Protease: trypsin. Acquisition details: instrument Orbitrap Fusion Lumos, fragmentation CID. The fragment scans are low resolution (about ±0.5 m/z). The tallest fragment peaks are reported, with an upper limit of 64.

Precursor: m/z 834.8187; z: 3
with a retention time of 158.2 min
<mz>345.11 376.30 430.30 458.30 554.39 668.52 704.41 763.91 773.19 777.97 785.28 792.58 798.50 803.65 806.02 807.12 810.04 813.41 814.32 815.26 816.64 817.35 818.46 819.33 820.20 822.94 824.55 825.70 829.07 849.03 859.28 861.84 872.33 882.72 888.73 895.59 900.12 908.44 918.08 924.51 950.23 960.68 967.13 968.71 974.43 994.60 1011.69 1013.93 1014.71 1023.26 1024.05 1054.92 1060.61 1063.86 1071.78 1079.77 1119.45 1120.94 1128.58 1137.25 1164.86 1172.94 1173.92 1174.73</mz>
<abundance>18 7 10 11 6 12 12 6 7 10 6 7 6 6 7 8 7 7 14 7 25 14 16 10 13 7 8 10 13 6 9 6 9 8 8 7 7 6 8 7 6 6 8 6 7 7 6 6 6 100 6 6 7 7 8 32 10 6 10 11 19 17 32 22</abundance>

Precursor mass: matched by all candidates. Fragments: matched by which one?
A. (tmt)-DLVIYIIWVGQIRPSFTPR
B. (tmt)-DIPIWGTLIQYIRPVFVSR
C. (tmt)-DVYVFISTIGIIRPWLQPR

Candidate B: (tmt)-DIPIWGTLIQYIRPVFVSR. The counts of b and y ions that match are 8 for A, 14 for B and 4 for C.

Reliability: 99%
Matched peaks: y6+ at 704.41, y15++ at 918.08, y17++ at 1023.26, y18++ at 1079.77, b1+ at 345.11, b2+ at 458.30, b4+ at 668.52, b13++ at 900.12, b16++ at 1071.78, b18++ at 1164.86, b7-H2O+ at 994.60, a2+ at 430.30, prec-H2O+++ at 829.07